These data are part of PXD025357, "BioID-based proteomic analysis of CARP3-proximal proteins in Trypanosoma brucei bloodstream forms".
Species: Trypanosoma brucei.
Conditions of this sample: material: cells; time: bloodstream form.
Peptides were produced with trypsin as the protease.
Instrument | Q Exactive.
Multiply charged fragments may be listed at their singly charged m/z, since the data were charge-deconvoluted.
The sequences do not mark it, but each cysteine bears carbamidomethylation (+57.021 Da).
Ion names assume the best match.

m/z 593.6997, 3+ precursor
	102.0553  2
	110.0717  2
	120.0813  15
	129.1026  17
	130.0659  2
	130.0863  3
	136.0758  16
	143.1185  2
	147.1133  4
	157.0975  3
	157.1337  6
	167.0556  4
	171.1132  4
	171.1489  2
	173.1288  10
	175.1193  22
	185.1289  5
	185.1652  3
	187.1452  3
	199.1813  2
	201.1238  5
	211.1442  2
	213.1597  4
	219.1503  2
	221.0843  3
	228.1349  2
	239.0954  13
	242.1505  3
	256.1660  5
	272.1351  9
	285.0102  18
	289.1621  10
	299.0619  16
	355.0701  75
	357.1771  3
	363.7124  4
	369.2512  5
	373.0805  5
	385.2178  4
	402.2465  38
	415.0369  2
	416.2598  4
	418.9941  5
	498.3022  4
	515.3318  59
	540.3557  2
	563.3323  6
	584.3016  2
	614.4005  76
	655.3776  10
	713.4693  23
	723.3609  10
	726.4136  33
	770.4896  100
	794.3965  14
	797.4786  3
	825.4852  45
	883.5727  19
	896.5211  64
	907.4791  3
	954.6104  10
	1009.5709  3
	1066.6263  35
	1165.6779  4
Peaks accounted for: y1 (175.1193) | y2 (289.1621) | y3 (402.2465) | y4 (515.3318) | y5 (614.4005) | y6 (713.4693) | y7 (770.4896) | y8 (883.5727) | y9 (954.6104) | b5 (540.3557) | b6 (655.3776) | b7 (726.4136) | b7^2 (363.7124) | b8 (825.4852) | b9 (896.5211) | b11 (1066.6263) | y2-NH3 (272.1351) | y3-NH3 (385.2178) | y4-NH3 (498.3022) | GV-CO internal (129.1026) | AV-CO internal (143.1185) | GV internal (157.0975) | LA-CO internal (157.1337) | AV internal (171.1132) | LA internal (185.1289) | VL-CO internal (185.1652) | VL internal (213.1597) | LN internal (228.1349) | AVA internal (242.1505) | GVV internal (256.1660) | ADAV internal (357.1771) | LGVV internal (369.2512)
Leading candidate: KLNLADAVALGVVLINR (99%)
Chemical formula: C80H143N23O22 | Calculated monoisotopic mass: 1778.0778 Da | Precursor mass error: -0.3 ppm | Order not shown by the fragments: K1-A5